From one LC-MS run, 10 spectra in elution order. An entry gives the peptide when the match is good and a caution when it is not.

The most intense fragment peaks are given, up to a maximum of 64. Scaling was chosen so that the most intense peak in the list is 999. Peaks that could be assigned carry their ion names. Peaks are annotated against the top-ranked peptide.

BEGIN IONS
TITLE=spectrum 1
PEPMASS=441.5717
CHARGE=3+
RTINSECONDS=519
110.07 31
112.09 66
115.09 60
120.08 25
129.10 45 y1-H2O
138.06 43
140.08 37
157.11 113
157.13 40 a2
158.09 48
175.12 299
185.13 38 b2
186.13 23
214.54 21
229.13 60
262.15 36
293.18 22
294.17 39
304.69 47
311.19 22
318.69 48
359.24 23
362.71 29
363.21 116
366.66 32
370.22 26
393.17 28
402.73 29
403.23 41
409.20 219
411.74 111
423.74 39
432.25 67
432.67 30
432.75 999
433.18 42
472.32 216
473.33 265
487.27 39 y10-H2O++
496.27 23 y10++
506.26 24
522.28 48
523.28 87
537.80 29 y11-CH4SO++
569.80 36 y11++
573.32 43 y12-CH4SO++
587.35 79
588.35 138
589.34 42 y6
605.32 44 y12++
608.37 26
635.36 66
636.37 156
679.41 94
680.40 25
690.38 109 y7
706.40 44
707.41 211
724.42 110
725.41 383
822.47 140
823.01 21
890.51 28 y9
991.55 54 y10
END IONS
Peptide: IAM(+15.99)TSITGKGAEK [90%]
Modifications: oxidation on M3
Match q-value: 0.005
Probably co-isolated: RHDLLAR (2+, m/z 440.76): y1 at 175.12; b2 at 294.17; y3 at 359.24; b3 at 409.20; y4 at 472.32; y5 at 587.35; y6 at 724.42

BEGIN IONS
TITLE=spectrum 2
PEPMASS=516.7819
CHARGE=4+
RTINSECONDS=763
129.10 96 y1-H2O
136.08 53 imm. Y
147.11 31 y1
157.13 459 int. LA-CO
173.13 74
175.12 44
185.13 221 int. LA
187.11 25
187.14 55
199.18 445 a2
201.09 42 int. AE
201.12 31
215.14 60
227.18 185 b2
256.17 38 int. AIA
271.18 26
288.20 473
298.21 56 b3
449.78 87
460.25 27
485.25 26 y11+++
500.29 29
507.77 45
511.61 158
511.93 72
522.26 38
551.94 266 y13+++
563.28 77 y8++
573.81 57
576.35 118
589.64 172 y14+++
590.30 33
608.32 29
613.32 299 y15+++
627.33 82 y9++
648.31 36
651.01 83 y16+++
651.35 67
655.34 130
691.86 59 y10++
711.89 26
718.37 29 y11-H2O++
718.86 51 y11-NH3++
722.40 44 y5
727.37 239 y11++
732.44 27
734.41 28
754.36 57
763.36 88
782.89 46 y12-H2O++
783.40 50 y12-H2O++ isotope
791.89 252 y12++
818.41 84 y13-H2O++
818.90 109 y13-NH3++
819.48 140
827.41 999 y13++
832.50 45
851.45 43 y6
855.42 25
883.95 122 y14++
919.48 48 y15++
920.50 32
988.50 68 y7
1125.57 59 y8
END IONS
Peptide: LLAIAEAEKHHEQRYQK [99%]
Modifications: none
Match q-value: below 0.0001
Source protein: Rubrerythrin (MMP0633, Q6LZJ4)
Protein positions: 123-139
Species: Methanococcus maripaludis

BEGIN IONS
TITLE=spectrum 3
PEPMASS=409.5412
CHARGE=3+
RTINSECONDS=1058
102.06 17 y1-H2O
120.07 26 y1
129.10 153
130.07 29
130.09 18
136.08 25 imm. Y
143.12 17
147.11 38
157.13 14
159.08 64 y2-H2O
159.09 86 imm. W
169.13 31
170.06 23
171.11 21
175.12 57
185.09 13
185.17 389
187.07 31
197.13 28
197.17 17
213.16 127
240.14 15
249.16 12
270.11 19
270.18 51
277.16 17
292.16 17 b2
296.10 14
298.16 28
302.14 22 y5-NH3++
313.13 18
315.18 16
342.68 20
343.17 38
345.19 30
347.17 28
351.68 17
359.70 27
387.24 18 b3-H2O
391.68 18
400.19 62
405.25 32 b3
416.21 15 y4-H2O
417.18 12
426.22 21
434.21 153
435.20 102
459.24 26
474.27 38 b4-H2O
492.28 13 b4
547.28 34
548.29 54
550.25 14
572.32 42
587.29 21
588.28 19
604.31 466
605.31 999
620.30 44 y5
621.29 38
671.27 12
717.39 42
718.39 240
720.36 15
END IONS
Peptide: KYLSDWKEGT [90%]
Modifications: none
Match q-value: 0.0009
Source protein: S-inosyl-L-homocysteine hydrolase (ahcY, Q6LYR8)
Protein positions: 406-415
Species: Methanococcus maripaludis

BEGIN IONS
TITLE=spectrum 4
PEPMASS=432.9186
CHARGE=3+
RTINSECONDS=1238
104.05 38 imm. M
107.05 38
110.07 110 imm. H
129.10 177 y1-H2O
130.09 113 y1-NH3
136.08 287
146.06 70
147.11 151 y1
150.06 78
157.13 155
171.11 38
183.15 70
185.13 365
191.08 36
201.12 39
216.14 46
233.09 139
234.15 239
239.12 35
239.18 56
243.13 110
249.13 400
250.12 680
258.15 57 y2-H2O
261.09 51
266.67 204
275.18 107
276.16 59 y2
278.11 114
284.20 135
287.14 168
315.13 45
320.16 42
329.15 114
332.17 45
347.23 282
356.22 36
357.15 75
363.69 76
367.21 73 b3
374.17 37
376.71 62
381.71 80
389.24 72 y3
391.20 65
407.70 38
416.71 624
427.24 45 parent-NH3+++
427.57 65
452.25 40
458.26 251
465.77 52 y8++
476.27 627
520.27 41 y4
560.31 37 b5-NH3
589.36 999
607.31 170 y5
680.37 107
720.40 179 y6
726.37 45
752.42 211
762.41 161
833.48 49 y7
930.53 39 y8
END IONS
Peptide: KTHPLLSMIEK [90%]
Modifications: none
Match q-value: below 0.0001
Source protein: Nicotinate-nucleotide pyrophosphorylase [carboxylating] (nadC, Q6LYV8)
Protein positions: 130-140
Species: Methanococcus maripaludis

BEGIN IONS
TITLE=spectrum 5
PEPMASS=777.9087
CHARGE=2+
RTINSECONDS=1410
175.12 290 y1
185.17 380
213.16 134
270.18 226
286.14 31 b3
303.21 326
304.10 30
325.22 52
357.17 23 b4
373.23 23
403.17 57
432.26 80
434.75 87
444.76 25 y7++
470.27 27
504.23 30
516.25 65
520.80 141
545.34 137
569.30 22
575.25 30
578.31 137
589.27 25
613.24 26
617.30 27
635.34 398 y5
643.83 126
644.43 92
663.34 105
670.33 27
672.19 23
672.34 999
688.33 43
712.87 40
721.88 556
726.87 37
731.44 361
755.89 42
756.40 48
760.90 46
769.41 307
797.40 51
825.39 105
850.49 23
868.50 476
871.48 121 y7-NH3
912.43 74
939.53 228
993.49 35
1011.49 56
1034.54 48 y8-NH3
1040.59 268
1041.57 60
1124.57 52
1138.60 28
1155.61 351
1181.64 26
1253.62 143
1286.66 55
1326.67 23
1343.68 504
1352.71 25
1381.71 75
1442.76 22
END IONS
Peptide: VADAFYPRPVTYR [90%]
Modifications: none
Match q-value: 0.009
Source protein: Phosphoenolpyruvate synthase (ppsA, Q6LY97)
Protein positions: 526-538
Species: Methanococcus maripaludis

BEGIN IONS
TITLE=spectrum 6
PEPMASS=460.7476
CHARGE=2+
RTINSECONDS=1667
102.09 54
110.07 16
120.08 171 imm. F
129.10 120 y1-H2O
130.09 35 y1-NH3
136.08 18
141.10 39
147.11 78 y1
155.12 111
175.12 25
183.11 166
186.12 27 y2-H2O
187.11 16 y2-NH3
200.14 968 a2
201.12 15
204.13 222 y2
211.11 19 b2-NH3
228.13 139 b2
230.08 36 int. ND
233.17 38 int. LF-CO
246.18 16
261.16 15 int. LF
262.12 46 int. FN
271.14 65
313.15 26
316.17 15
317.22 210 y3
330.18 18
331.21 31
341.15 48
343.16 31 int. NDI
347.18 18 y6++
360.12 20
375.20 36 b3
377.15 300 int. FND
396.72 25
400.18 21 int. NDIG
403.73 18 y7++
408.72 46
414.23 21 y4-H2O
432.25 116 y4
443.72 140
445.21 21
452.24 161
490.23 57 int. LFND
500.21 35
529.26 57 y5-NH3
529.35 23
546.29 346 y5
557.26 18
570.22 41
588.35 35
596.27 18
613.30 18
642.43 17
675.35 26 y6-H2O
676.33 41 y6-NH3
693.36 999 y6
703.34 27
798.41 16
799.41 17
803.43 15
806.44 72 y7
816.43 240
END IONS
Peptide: NLFNDIGK [99%]
Modifications: none
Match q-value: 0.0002
Source protein: Enolase (MMP1328, Q6LXM2)
Protein positions: 170-177
Species: Methanococcus maripaludis

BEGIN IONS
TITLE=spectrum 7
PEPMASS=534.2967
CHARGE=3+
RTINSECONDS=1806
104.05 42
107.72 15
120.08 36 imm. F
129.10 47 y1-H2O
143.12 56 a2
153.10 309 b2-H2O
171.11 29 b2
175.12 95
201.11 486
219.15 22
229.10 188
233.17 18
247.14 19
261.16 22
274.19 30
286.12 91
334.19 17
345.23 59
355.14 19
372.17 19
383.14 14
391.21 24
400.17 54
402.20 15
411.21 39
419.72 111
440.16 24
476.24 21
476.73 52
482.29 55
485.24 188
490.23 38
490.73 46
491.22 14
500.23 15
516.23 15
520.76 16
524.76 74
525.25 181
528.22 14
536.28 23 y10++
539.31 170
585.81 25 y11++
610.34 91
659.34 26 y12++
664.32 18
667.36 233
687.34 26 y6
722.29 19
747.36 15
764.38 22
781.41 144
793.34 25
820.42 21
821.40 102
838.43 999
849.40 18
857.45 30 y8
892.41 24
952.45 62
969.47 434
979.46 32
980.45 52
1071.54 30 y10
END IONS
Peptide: AVIFVVDGLGDRPDK [90%]
Modifications: none
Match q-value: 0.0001
Source protein: 2,3-bisphosphoglycerate-independent phosphoglycerate mutase (apgM, Q6LXB3)
Protein positions: 3-17
Species: Methanococcus maripaludis

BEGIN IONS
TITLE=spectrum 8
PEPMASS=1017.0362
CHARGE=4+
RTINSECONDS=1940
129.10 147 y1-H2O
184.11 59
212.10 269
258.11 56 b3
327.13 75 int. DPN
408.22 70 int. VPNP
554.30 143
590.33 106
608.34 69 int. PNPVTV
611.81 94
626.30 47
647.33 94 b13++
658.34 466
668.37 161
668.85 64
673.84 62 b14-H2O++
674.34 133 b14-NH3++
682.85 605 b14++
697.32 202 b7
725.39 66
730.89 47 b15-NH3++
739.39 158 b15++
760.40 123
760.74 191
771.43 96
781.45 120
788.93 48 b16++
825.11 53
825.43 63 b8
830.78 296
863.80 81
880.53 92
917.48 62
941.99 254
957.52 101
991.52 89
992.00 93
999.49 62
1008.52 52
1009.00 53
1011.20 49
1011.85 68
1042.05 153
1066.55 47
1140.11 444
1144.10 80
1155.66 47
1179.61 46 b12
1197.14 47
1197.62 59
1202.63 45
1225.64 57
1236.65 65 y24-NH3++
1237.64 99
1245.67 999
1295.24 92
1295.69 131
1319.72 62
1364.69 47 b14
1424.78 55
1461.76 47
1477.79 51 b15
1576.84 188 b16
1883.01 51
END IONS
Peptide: AADPNDIKTGPVNAIVPNPVTVPSHHGPDVVSVIPQLDGK [60%] or other [40%]

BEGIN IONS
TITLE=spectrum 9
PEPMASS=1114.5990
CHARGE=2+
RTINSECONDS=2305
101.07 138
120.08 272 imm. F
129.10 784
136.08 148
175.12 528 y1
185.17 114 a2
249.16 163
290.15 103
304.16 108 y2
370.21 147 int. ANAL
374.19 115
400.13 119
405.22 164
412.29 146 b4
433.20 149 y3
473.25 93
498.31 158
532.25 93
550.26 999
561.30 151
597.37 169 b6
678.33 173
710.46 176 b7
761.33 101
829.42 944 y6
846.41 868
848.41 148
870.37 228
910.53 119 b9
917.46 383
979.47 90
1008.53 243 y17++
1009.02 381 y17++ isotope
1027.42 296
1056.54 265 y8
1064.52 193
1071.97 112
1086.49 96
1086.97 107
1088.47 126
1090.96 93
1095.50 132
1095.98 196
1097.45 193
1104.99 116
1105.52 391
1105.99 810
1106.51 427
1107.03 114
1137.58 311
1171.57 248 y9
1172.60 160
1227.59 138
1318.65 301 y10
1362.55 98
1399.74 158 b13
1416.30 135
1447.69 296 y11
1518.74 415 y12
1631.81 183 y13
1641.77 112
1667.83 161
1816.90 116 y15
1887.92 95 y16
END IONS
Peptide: IVKANALAEFDNIPLWEER [99%]
Modifications: none
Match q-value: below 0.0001
Source protein: Adenylosuccinate lyase (purB, Q6LYM0)
Protein positions: 296-314
Species: Methanococcus maripaludis

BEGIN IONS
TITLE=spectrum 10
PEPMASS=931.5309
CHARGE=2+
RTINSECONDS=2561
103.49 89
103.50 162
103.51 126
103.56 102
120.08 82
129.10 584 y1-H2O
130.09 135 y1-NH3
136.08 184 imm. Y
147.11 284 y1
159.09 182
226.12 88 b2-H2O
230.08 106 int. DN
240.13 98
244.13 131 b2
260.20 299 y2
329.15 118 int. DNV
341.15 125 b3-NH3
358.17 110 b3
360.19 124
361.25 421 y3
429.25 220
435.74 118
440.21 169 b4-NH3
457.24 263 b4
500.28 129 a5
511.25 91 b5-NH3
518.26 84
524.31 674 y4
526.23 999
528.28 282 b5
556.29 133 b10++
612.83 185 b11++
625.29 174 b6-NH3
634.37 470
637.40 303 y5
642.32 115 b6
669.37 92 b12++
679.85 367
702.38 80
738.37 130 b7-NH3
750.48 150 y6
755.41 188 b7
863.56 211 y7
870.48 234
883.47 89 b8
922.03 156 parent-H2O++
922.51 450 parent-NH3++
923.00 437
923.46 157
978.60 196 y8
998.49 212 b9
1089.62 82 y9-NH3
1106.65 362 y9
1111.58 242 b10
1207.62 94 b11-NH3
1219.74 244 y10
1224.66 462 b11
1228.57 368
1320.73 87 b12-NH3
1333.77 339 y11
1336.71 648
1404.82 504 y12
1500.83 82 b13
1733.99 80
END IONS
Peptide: KDNVANLQDLLIYTLK selected as M+1 [90%]
Modifications: none

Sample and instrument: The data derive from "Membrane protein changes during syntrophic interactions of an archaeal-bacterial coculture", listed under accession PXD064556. Organisms in this study: Nitratidesulfovibrio vulgaris str. Hildenborough and Methanococcus maripaludis S2. Protease: trypsin. MS/MS on Orbitrap Exploris 480, fragmentation by HCD.